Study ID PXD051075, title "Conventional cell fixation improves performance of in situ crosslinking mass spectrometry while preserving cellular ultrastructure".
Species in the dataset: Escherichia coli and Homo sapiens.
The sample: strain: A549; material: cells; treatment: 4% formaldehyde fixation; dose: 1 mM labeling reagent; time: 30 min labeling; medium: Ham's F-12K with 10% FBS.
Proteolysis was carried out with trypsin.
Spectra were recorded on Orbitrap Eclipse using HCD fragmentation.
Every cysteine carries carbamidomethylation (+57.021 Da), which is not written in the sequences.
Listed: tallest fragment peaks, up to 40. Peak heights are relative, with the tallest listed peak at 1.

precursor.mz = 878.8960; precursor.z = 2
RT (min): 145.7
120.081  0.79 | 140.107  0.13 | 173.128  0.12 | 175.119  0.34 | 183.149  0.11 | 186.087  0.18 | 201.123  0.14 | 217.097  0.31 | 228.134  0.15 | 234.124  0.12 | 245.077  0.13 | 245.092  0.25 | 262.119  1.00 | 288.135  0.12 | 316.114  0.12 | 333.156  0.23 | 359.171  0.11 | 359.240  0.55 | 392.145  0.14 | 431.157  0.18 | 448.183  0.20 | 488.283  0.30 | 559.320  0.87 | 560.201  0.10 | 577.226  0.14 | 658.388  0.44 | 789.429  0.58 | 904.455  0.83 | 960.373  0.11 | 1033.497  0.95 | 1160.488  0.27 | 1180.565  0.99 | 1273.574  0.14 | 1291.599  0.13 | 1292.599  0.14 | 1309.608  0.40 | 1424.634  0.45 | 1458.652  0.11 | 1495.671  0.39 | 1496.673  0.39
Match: FNADEFEDMVAEK(prop)R
Confidence in the match: 90%
Molecular formula: C76H113N19O27S
Theoretical neutral mass: 1755.7774 Da
Precursor mass error: +0.0 ppm
Share of listed intensity explained: 86%
Cleavages seen: 12 of 13
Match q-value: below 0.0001
Protein match: Large ribosomal subunit protein uL16 (RPL10, P27635)
Protein's organism: Homo sapiens
Fragment matches: immonium F (120.081), y1+ (175.119), internal NA (186.087), a2+ (234.124), internal DE (245.077), b2-NH3+ (245.092), b2+ (262.119), internal ADE (316.114), b3+ (333.156), y2+ (359.240), internal DEF (392.145), b4-NH3+ (431.157), b4+ (448.183), y3+ (488.283), y4+ (559.320), b5-NH3+ (560.201), b5+ (577.226), y5+ (658.388), y6+ (789.429), y7+ (904.455), y8+ (1033.497), y9+ (1180.565), y10-H2O+ (1291.599), y10-H2O+ M+1 (1292.599), y10+ (1309.608), y11+ (1424.634), y12+ (1495.671), y12+ M+1 (1496.673)